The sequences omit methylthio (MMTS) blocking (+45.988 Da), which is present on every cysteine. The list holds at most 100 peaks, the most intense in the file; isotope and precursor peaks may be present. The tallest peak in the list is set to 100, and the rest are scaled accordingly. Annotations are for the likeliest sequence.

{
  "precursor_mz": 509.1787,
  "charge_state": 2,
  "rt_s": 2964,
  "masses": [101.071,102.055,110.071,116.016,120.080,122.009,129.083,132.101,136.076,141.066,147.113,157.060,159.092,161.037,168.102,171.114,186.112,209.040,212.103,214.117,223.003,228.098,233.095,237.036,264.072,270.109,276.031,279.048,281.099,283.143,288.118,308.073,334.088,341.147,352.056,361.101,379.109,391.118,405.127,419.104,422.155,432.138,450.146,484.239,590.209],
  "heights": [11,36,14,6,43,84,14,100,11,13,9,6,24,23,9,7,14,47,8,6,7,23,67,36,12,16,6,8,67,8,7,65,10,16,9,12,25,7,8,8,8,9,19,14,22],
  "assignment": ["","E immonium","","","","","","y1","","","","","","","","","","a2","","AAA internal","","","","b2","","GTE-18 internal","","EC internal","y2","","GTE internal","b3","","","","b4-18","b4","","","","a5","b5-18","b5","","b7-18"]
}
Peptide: SCAAAGTECL
Posterior probability: 0.99
Molecular formula: C37H64N10O15S4 | Error: -0.7 ppm | Protein match: Trypsin (P00761) | Residues: 116-125 | Protein's organism: Sus scrofa | Stretches of unproven order: S1-C2, G6-E8

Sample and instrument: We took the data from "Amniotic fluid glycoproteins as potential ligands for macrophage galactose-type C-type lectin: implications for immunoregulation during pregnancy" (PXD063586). Species of origin: Homo sapiens. Recorded for this sample: material: amniotic fluid. The proteins had been digested by trypsin. Note that the instrument was Orbitrap Exploris 480.